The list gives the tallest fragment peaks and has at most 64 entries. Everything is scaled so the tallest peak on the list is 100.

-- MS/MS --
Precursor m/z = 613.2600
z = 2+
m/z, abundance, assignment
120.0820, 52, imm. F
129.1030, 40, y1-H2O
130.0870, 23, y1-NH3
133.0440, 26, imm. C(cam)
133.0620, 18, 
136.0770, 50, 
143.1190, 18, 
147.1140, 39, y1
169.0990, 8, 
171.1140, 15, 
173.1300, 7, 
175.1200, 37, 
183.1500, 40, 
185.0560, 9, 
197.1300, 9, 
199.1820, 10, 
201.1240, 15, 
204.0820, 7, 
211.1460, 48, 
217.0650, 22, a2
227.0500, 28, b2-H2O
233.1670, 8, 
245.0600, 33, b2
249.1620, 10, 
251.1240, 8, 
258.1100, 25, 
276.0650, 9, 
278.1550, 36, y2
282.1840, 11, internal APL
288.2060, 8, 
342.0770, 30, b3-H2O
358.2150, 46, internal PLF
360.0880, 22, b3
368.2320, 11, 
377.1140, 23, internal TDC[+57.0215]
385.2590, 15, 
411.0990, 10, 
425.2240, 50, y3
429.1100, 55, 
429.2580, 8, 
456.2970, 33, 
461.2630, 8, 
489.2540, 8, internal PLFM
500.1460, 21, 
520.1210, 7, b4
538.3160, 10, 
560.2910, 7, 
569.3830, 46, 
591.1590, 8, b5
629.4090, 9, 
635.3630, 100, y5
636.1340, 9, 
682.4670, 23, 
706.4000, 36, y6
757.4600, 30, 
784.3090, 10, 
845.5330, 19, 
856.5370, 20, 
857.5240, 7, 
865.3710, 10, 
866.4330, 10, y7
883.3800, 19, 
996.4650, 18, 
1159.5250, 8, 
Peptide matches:
  C[+39.9949]TDC[+57.0215]APLFMK - 0.75
  another sequence or form - 0.25
Neutral mass: 1224.505 Da

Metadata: The sample derives from Arabidopsis thaliana. Sample conditions: strain: Col-0; genotype: wild type; material: seedlings (cotyledons); treatment: lincomycin; time: 6 days after sowing; extract: soluble protein fraction. Digestion protease: trypsin. Data were collected on Q Exactive.